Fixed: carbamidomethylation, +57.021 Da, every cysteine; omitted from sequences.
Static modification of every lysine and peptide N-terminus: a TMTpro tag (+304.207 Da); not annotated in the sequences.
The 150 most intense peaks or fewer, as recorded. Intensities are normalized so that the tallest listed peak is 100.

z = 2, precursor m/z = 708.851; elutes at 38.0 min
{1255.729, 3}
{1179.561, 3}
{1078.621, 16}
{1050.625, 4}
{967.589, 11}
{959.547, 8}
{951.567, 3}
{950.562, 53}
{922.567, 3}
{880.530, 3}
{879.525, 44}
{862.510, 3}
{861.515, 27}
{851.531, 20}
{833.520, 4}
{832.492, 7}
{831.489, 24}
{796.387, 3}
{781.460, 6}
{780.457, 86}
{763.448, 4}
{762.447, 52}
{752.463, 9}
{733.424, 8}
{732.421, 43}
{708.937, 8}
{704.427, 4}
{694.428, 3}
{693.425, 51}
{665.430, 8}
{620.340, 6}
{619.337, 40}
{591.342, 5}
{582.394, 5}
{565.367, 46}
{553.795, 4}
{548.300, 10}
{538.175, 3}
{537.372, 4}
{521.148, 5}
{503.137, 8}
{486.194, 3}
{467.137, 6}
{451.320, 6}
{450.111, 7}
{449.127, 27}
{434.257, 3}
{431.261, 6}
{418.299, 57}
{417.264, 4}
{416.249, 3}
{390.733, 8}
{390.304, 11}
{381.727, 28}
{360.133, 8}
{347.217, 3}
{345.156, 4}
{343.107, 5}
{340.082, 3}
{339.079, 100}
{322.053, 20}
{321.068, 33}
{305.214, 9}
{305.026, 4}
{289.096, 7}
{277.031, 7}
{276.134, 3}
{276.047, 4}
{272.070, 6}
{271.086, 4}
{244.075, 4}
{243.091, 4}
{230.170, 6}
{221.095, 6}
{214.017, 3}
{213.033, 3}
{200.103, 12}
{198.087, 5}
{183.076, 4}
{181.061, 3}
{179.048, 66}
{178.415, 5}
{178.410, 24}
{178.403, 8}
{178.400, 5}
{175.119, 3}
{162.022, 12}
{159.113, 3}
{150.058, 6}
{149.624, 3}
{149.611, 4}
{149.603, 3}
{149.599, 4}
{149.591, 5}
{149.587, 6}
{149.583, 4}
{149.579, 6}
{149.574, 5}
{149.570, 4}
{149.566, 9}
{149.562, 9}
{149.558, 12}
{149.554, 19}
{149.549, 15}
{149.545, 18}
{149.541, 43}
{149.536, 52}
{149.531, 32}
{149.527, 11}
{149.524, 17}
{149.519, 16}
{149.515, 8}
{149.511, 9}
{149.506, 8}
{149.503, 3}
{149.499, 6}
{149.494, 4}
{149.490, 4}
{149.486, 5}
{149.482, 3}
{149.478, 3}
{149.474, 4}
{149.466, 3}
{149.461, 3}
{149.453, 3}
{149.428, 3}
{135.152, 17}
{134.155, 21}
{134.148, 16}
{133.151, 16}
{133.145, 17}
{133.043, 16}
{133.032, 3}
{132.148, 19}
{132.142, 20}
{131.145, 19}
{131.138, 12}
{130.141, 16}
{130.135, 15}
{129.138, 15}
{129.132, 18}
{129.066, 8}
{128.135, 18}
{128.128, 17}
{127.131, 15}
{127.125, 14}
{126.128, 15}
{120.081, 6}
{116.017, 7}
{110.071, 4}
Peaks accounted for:
m/z 339.079: y2
m/z 780.457: b4
m/z 179.048: y1
m/z 418.299: b1
m/z 950.562: b6
m/z 762.447: b4-18
m/z 693.425: b3
m/z 565.367: b2
m/z 879.525: b5
m/z 321.068: y2-18
m/z 449.127: y3-18
m/z 861.515: b5-18
m/z 134.155: reporter ion
m/z 851.531: a5
m/z 132.142: reporter ion
m/z 132.148: reporter ion
m/z 131.145: reporter ion
m/z 129.132: reporter ion
m/z 128.135: reporter ion
m/z 135.152: reporter ion
m/z 133.145: reporter ion
m/z 128.128: reporter ion
m/z 134.148: reporter ion
m/z 133.043: immonium C(cam)
m/z 133.151: reporter ion
m/z 130.141: reporter ion
m/z 1078.621: b7
m/z 127.131: reporter ion
m/z 129.138: reporter ion
m/z 126.128: reporter ion
m/z 130.135: reporter ion
m/z 127.125: reporter ion
m/z 131.138: reporter ion
m/z 200.103: int. AQ
m/z 390.304: a1
m/z 752.463: a4
m/z 305.214: tag ion
m/z 665.430: a3
m/z 360.133: int. AQC
m/z 289.096: int. QC
m/z 450.111: y3-17
m/z 120.081: immonium F
m/z 467.137: y3
m/z 781.460: b4+i
m/z 521.148: y4-17
m/z 763.448: b4-18+i
m/z 537.372: a2
m/z 1050.625: a7
m/z 951.567: b6+i
m/z 276.134: int. FQ
m/z 340.082: y2+i
m/z 922.567: a6
m/z 538.175: y4
m/z 880.530: b5+i
m/z 694.428: b3+i
Sequences that fit:
  LFQSVAQCC	confident, 99%
Molecular formula: C54[13C]7H98N14[15N]2O18S2 | Explained intensity: 58% | Protein: CCR4-NOT transcription complex subunit 1 (CNOT1, A5YKK6) | Protein's organism: Homo sapiens | Cleavage: one end was not made by the enzyme | Order not shown by the fragments: none

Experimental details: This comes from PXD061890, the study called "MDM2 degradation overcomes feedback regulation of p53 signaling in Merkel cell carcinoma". Organism: Homo sapiens. Cleaved with trypsin. Acquisition details: instrument Orbitrap Fusion Lumos, fragmentation HCD.